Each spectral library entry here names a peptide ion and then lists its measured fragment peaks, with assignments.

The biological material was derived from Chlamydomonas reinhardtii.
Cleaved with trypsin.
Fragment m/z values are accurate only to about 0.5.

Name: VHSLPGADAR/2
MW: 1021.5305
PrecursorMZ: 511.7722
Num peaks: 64
220.14 5
237.09 18 b2
246.17 12 y2
324.11 4 b3
373.25 7
389.55 4
390.26 5
407.77 10
417.13 3
419.15 8 b4-H2O
426.21 6
428.07 21
429.36 5
435.22 7
437.13 8 b4
438.35 4
443.45 8
447.15 4
455.01 5
460.11 7
462.38 17 y9 2+
468.62 7
469.71 4
470.77 20
474.70 3
475.36 4
478.26 5
479.33 20
480.25 3
481.32 5
484.48 4
490.56 7
492.81 8
493.49 5
494.15 23
495.33 7
496.58 8
498.92 12
499.60 14
500.46 8
501.33 4
502.83 100 precursor-H2O 2+
503.96 7
504.74 6
505.67 6
550.62 7
556.26 17
557.22 5
571.32 6
572.34 4
580.09 11
586.25 19 y6
587.30 5 y6 M+1
589.32 4
635.14 7
635.86 5
650.32 10
651.38 4
699.22 11 y7
743.31 6
777.34 8 b8
778.37 4 b8 M+1
786.37 35 y8
787.33 11 y8 M+1
Conf.: fairly high, 95%

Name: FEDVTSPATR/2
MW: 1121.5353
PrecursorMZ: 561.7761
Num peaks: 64
186.13 6
249.09 14 a2
277.20 26 b2
331.20 7
392.15 25 b3
396.43 8
444.31 28 y4
445.23 12 y4 M+1
455.97 17
456.96 35
457.86 10
463.22 25 a4
475.42 26
476.35 29
485.40 12
491.20 45 b4
519.12 26
520.74 15
523.31 7
526.09 6
530.44 7
531.33 49 y5
532.35 10 y5 M+1
534.59 8
538.60 9
543.62 20
544.35 19
545.36 6
546.18 11
547.34 8
549.53 31
550.35 7
551.60 9
552.24 26
552.93 83 precursor-H2O 2+
555.08 11
574.26 7 b5-H2O
592.30 16 b5
597.62 6
605.38 6
612.37 11
632.36 100 y6
633.38 25 y6 M+1
634.39 8
637.41 7
660.51 11
661.38 13 b6-H2O
662.28 6 b6-H2O M+1
679.22 15 b6
696.63 45
708.33 10
709.40 9
727.41 11
731.43 16 y7
791.45 11
792.62 8
837.48 9
838.50 8
846.50 66 y8
847.48 21
850.52 7
912.56 11
913.52 19
914.42 7
Conf.: high, 99%

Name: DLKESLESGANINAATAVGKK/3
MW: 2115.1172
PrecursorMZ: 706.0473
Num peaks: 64
430.26 5
431.12 4
473.37 4
486.27 8 b4
487.34 5
502.34 4 y5
543.91 9 y11 2+
551.28 5
573.32 5 b5
579.46 4 y12 2+
603.46 7 y6
604.44 4 y6 M+1
607.60 6
608.43 6
620.16 4
624.47 11
629.26 11 b12 2+
630.21 61 y19 3+
631.04 11
642.58 5
651.58 22 y14 2+
656.39 4 y7-H2O
662.17 15
668.06 100 y20 3+
669.23 8
674.36 18 y7
675.34 8 y7 M+1
676.44 5
679.48 5
680.30 4
686.36 6
687.26 4
688.23 20
689.19 19
694.51 11
695.27 5
697.05 17
697.99 15
722.10 4
745.45 9 y8
746.44 5 y8 M+1
772.52 8 y16 2+
773.46 5
807.73 4
815.73 25
816.53 34
842.50 6 y9-NH3
859.46 30 y9
860.52 21 y9 M+1
861.46 5
871.73 10
872.56 10
880.74 50 y18 2+
881.60 22
931.50 14 a9
932.45 11
933.51 4
944.98 16 y19 2+
948.44 4
972.54 6 y10
973.42 4 y10 M+1
1087.64 4
1144.60 7 b11
1145.51 7
Conf.: high, 99%

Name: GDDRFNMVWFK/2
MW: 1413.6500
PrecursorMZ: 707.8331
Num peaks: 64
223.24 1
241.13 2
294.24 8 y2
306.10 1
386.23 3
404.20 3
475.63 1
480.28 11 y3
481.35 3 y3 M+1
533.38 1
539.15 3
540.31 1
547.23 1
561.36 3
564.52 18 y8 2+
565.35 4
567.26 4
568.24 1
579.34 2 y4
580.50 1 y4 M+1
612.60 1
613.49 2
620.95 2
621.82 74 y9 2+
622.43 100
623.45 2
624.28 1
635.07 2
650.36 4
651.33 1
668.38 10
669.28 3
677.26 1
690.41 2
691.41 1
699.37 9
700.01 6
748.44 14
749.44 3
763.41 2
764.30 2
836.40 3 b7
849.49 11
850.51 4
907.45 2 a8
935.47 14 b8
936.43 9 b8 M+1
937.42 3
949.45 3
950.51 2
972.57 1
1012.60 8
1013.60 4
1096.63 2
1097.58 1
1121.53 13 b9
1122.59 11 b9 M+1
1123.52 4
1175.67 9
1176.73 5
1268.66 6 b10
1269.63 7
1270.73 3
1287.63 1
Conf.: high, 99%